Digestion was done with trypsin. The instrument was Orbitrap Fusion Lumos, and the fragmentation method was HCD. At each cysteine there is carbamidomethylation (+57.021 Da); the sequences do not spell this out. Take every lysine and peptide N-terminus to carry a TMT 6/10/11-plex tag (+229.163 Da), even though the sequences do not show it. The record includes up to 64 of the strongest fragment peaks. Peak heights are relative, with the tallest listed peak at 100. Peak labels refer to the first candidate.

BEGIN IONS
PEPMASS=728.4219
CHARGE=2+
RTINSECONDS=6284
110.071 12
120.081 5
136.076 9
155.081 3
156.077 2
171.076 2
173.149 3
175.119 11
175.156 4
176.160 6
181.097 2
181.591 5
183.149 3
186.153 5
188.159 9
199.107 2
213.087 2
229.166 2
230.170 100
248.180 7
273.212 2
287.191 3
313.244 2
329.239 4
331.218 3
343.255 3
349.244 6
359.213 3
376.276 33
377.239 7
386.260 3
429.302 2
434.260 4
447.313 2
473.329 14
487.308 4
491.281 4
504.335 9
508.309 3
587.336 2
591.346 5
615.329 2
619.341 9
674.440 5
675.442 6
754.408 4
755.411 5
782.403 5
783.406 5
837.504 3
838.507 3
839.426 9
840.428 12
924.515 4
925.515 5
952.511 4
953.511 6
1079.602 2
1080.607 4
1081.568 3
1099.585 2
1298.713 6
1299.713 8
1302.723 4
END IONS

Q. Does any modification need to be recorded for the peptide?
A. No modifications to list.

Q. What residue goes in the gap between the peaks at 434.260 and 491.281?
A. It works out to 57.021, which fits glycine (G) (residue mass 57.021).

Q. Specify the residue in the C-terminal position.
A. Lysine, i.e. K.

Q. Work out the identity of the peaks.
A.
- y1, 376.276
- y2, 504.335
- y4, 674.440
- y5, 837.504
- y8, 1079.602
- b1, 377.239
- b2, 434.260
- b3, 491.281
- b4, 619.341
- b5, 782.403
- b6, 839.426
- b7, 952.511
- y2-NH3, 487.308
- a1, 349.244
- a4, 591.346
- a5, 754.408
- a7, 924.515
- imm. F, 120.081
- imm. Y, 136.076
- intact tag, 230.170
- y5 iso1, 838.507

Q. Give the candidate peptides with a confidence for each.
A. FGGQYGIQK - 99%

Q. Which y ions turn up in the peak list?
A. y1, y2, y4, y5 and y8.